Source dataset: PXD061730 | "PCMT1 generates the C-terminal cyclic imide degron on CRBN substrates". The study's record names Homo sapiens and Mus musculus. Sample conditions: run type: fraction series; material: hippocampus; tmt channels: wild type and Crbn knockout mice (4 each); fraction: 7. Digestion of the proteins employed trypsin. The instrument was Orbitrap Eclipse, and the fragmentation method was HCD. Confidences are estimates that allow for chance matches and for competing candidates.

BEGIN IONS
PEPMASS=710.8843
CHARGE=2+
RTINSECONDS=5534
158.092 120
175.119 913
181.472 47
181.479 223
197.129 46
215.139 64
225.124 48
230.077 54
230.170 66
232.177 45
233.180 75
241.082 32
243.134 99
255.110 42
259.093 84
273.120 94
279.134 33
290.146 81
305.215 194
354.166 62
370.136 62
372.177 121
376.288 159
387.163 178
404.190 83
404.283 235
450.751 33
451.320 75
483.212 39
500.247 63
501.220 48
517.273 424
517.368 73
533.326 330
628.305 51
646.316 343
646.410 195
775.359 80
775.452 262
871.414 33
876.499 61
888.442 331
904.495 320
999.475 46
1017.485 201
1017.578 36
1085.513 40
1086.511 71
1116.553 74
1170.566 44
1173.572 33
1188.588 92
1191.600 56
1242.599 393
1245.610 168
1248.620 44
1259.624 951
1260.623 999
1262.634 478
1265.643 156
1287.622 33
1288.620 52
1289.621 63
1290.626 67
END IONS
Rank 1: [+304.2071]-VELQ[+0.9840]ELNDR
Match confidence: 99%
Runners-up: none
Explained intensity: 54% | Cleavages seen: 8 of 8 | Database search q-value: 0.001 | Precursor neutral mass: 1419.754 Da
Fragment matches: [(175.119, "y1+"), (290.146, "y2+"), (404.190, "y3+"), (517.273, "y4+"), (646.316, "y5+"), (775.359, "y6+"), (888.442, "y7+"), (1017.485, "y8+"), (404.283, "b1+"), (533.326, "b2+"), (646.410, "b3+"), (775.452, "b4+"), (904.495, "b5+"), (1017.578, "b6+"), (158.092, "y1-NH3+"), (273.120, "y2-NH3+"), (387.163, "y3-NH3+"), (500.247, "y4-NH3+"), (628.305, "y5-H2O+"), (871.414, "y7-NH3+"), (999.475, "y8-H2O+"), (376.288, "a1+"), (876.499, "a5+"), (215.139, "int EL-CO"), (225.124, "int EL-H2O"), (230.077, "int ND"), (241.082, "int Q[+0.9840]E-H2O"), (243.134, "int EL"), (259.093, "int Q[+0.9840]E"), (354.166, "int ELQ[+0.9840]-H2O"), (372.177, "int ELQ[+0.9840]"), (501.220, "int ELQ[+0.9840]E"), (305.215, "intact tag")]